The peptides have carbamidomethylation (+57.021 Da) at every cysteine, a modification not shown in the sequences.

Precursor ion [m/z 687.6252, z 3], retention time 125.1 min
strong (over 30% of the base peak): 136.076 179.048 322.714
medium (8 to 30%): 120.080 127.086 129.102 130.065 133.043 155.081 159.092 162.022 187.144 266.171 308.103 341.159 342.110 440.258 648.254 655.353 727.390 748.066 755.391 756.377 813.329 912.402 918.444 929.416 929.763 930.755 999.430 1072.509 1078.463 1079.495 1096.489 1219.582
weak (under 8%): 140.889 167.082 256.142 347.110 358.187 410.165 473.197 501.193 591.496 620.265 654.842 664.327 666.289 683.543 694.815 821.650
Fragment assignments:
- imm F, 120.080
- a2, 127.086
- imm C(cam), 133.043
- imm Y, 136.076
- b2, 155.081
- imm W, 159.092
- y1, 179.048
- int(CF), 308.103
- b3, 341.159
- y2, 342.110
- int(PSVR), 440.258
- a4, 473.197
- b4, 501.193
- a5, 620.265
- b5, 648.254
- y5, 813.329
- y6, 912.402
- y7, 999.430
- y8-H2O, 1078.463
- y8, 1096.489
Top hit: GPWCFTTDPSVRWEYC
Confidence: 99%
Molecular formula: C93H125N23O27S2
Calculated monoisotopic mass: 2059.8557 Da
Mass error: -0.9 ppm
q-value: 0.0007
From protein: Plasminogen (PLG, P00747)
Location: 434-449
Taxon: Homo sapiens
Peptide ends: one end was not made by the enzyme
Residues the ladder does not order: G1-P2, T6-D8, R12-E14

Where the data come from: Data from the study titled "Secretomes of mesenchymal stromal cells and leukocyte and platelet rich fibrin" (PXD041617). Organism: Homo sapiens. Experimental condition: material: L-PRF conditioned medium; extract: conditioned medium, 3 kDa ultrafiltration. Enzyme: trypsin. The instrument was LTQ Orbitrap Elite, and the fragmentation method was HCD.